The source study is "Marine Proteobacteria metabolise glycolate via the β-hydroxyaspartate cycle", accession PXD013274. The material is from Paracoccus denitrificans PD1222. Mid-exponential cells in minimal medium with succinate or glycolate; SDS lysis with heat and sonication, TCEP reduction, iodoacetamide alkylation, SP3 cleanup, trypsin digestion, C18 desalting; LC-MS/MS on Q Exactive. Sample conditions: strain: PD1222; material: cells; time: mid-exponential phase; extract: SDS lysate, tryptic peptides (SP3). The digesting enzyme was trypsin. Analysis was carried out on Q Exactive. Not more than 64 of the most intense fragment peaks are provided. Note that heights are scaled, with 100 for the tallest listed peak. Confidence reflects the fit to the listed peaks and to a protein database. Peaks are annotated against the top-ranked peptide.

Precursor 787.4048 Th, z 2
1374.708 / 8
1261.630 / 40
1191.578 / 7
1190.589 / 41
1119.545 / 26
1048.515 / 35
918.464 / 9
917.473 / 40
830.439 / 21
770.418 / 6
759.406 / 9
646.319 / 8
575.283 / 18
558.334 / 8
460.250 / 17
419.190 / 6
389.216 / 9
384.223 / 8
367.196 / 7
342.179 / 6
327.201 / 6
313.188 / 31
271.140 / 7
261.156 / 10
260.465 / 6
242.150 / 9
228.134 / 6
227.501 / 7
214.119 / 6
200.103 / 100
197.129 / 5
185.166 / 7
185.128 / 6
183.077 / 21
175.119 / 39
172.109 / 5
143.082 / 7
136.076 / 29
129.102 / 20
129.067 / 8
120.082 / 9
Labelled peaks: 200.103 b2; 1190.589 y11; 1261.630 y12; 917.473 y8; 175.119 y1; 1048.515 y9; 313.188 b3; 1119.545 y10; 183.077 b2-NH3; 830.439 y7; 759.406 y6; 242.150 internal QI; 384.223 b4; 1374.708 y13; 646.319 y5; 143.082 internal AA; 367.196 b4-NH3; 214.119 internal AAA; 228.134 internal LN; 327.201 internal IAAA; 419.190 y3; 185.128 internal IA; 172.109 a2
Assignment: AQIAAAMSALNIEDR
Reliability: firm
Modified residues: none | Precursor error: +1.3 ppm | Matched intensity: 72% | Source protein: Uncharacterized protein (Pden_0974, A1B0P1) | Taxon: Paracoccus denitrificans | Observed mass: 1572.795 Da | Order not fixed by the main ion series: A1-Q2, N11-I12, E13-D14